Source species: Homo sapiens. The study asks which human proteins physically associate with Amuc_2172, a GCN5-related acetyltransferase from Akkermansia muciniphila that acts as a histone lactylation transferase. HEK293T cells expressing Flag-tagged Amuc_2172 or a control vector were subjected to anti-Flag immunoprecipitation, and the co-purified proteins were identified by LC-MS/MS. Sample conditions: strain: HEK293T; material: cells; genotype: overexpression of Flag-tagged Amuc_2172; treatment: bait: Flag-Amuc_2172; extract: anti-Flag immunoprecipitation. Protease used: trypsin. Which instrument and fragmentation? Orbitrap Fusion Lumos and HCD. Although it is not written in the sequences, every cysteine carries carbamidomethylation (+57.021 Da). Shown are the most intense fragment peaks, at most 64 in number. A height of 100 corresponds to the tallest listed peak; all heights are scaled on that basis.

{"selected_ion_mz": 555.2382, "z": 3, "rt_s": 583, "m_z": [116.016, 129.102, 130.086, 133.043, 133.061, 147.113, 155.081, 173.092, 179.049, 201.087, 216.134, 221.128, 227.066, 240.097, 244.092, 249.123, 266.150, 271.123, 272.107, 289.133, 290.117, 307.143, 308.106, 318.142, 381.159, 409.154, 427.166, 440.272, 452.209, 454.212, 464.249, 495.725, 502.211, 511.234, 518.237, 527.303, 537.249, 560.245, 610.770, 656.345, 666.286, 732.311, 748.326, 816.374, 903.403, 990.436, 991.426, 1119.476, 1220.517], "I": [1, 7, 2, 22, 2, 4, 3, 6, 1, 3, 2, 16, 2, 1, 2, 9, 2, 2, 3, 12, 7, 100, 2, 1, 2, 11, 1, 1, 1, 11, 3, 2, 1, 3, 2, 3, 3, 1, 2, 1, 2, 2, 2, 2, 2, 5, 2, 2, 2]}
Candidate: AEDQTESSCESHRK [very strong]
Modified residues: only the fixed ones | Molecular formula: C63H102N22O29S | Monoisotopic mass: 1662.6904 Da | Error: +1.4 ppm | Bonds covered: 10 of 13 | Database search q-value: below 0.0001 | Protein match: Multiple myeloma tumor-associated protein 2 (MMTAG2, Q9BU76) | Protein positions: 171-184 | Measured neutral mass: 1662.693 Da | Order taken from the database: A1-E2, D3-Q4, H12-R13
Labelled peaks: [(147.11, "y1 +K"), (440.27, "y3 +HR"), (527.30, "y4 +S"), (656.35, "y5 +E"), (816.37, "y6 +C"), (903.40, "y7 +S"), (452.21, "y7 2+"), (990.44, "y8 +S"), (495.73, "y8 2+"), (1119.48, "y9 +E"), (560.25, "y9 2+"), (1220.52, "y10 +T"), (610.77, "y10 2+"), (732.31, "y12 2+ +DQ"), (201.09, "b2 +AE"), (129.10, "y1-H2O"), (130.09, "y1-NH3"), (666.29, "y11-NH3 2+"), (173.09, "a2"), (133.04, "imm(C(cam))")]